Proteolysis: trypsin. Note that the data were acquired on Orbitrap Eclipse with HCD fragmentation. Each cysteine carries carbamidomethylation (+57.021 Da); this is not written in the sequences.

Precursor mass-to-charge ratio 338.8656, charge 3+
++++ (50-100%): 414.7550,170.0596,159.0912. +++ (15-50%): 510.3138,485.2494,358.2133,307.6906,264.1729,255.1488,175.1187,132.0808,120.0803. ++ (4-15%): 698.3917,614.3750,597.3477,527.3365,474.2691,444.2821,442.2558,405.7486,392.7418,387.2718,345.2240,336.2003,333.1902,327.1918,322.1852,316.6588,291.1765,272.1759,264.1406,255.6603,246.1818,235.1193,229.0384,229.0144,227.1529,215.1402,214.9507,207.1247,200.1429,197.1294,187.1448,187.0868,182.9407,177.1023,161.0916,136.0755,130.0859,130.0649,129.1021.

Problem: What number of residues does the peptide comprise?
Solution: Number of residues: 8.

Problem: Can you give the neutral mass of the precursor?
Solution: 1013.575 Da, which is the difference m/z − 1.00728 multiplied by 3.

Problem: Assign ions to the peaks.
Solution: 175.1187 -> y1 +R, 527.3365 -> y4 +PVR, 264.1729 -> y4^2, 614.3750 -> y5 +S, 307.6906 -> y5^2, 358.2133 -> y6^2 +T, 414.7550 -> y7^2 +L, 510.3138 -> y4-NH3, 255.6603 -> y4-NH3^2, 597.3477 -> y5-NH3, 698.3917 -> y6-NH3, 405.7486 -> y7-H2O^2, 272.1759 -> a2, 333.1902 -> parent-NH3^3, 187.1448 -> int(LT-CO), 197.1294 -> int(PV), 215.1402 -> int(LT), 159.0912 -> imm(W)

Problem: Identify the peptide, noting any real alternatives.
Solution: WLTSPVRR (99%)

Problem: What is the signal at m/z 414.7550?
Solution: Assignment for m/z 414.7550: y7^2, i.e. the last 7 residues (LTSPVRR), charge 2+.

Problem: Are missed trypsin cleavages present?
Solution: 1 missed, following R7.

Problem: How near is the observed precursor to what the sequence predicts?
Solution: Against the calculated m/z of 338.8663, the error is -2.0 ppm.

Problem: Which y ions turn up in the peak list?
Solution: y1, y4, y5, y6 and y7.